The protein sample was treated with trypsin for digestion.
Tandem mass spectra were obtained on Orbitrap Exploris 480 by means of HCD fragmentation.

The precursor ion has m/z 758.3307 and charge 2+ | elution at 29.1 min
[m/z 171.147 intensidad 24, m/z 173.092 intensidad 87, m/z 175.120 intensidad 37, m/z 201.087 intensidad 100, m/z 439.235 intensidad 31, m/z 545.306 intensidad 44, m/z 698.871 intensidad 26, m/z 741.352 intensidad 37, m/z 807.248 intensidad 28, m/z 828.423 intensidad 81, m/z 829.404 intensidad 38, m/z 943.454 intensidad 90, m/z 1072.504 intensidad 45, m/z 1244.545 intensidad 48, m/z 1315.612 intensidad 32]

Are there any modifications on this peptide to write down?
Modifications to report: none.

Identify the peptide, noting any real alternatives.
AEAGDEDAPDAEAVR (confidence 99%)

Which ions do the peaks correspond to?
{"b2": 201.09, "y9": 943.45, "a2": 173.09, "y8": 828.42, "y12": 1244.55, "y10": 1072.50, "y5": 545.31, "y1": 175.12}

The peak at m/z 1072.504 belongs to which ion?
The signal at m/z 1072.504 is annotated y10: the last 10 residues (EDAPDAEAVR), charge 1+.

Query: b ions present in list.
b2.